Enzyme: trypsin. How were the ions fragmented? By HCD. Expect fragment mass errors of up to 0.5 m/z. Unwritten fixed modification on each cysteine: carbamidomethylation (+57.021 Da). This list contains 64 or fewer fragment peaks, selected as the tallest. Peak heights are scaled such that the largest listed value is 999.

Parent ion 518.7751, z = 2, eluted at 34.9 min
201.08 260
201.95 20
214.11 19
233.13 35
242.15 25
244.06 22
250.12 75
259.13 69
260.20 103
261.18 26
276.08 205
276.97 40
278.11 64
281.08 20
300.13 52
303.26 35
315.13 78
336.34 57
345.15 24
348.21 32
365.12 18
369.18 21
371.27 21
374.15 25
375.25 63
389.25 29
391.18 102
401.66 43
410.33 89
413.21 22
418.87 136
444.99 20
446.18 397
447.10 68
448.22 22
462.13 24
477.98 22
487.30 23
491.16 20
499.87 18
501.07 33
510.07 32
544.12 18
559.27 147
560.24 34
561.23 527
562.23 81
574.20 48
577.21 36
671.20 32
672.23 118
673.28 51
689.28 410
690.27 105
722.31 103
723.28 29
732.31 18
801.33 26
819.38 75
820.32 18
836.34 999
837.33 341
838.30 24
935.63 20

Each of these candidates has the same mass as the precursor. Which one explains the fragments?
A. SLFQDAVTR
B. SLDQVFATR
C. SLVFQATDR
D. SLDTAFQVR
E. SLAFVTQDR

The peptide is SLFQDAVTR (A). Matched b and y ion counts: 11 for A, 5 for B, 8 for C, 3 for D and 4 for E.

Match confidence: 0.99
Peak assignments:
201.08  b2
259.13  y2-NH3
276.08  y2
281.08  y5++
345.15  y6++
348.21  b3
375.25  y3
418.87  y7++
446.18  y4
447.10  y4 isotope
561.23  y5
562.23  y5 isotope
574.20  b5-NH3
671.20  y6-H2O
672.23  y6-NH3
673.28  y6-NH3 isotope
689.28  y6
690.27  y6 isotope
819.38  y7-NH3
820.32  y7-NH3 isotope
836.34  y7
837.33  y7 isotope